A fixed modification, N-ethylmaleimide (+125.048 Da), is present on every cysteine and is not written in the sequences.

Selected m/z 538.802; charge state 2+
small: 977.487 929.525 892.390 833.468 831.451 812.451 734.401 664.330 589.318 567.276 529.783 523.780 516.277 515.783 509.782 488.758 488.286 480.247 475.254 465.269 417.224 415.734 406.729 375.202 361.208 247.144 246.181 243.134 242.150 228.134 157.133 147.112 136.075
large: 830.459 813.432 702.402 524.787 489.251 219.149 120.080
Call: FVQLVEDVK [99%]
Chemical formula: C50H81N11O15; Theoretical neutral mass: 1075.5914 Da; Matched intensity: 48%; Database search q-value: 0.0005
Interpreted peaks:
  147.112 y1
  246.181 y2
  361.208 y3
  589.318 y5
  702.402 y6
  830.459 y7
  415.734 y7^2
  929.525 y8
  465.269 y8^2
  247.144 b2
  375.202 b3
  488.286 b4
  812.451 y7-18
  813.432 y7-17
  406.729 y7-18^2
  219.149 a2
  228.134 int(VQ)
  242.150 int(QL)
  120.080 imm F

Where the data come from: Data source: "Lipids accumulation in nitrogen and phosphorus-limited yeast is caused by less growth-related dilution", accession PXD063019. The study's record names Yarrowia lipolytica and Rhodotorula toruloides. Experimental condition: strain: IFO0880; material: cells; method: label-free data-dependent acquisition, Orbitrap Fusion Lumos. Enzyme used for proteolysis: trypsin. Frag. method: HCD.